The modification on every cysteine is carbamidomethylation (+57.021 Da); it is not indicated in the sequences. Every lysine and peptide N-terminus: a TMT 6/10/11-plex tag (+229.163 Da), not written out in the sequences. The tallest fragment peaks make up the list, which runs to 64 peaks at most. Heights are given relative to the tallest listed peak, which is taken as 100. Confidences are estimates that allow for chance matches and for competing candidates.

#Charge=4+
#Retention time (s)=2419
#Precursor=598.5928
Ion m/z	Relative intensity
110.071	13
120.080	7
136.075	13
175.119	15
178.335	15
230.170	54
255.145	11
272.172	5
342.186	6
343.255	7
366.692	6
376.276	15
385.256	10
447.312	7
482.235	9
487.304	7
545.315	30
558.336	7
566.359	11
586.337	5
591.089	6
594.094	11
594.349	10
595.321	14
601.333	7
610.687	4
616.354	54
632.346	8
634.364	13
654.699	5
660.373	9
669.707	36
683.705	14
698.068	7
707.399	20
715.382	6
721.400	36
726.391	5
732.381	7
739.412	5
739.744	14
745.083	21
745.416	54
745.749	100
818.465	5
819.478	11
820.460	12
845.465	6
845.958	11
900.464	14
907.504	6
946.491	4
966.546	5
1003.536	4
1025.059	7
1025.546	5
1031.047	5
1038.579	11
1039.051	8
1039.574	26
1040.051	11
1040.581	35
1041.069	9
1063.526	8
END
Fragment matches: y1 175.119; y2 272.172; y3 385.256; y5 601.333; y12³⁺ 616.354; y13³⁺ 654.699; y14²⁺ 1025.059; y14³⁺ 683.705; b1 343.255; b3 545.315; b4 632.346; b12³⁺ 669.707; b13³⁺ 707.399; b14³⁺ 739.744; y2-NH3 255.145; precursor-H2O⁴⁺ 594.094; tag ion 230.170; precursor-H2O⁴⁺ 13C 594.349
Suggested sequence: LSDSPSMKKESELPR, probability 99%
Formula: C95[13C]12H182N23[15N]3O32S
Precursor error: -1.1 ppm
Intensity explained: 35%
Bonds covered: 8 of 14
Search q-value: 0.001
Protein: Polymerase delta-interacting protein 3 (POLDIP3, Q9BY77)
Position in protein: 365-379
Taxon: Homo sapiens
Measured neutral mass: 2390.342 Da
Residues whose order the peaks leave open: P5-E10, S11-E12

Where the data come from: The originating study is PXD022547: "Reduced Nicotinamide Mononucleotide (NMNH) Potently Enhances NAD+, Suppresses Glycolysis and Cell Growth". The sample was taken from Homo sapiens. Experimental condition: material: cultured cells. Digest: trypsin. Mass spectrometer: Orbitrap Fusion Lumos. Fragmentation method: HCD.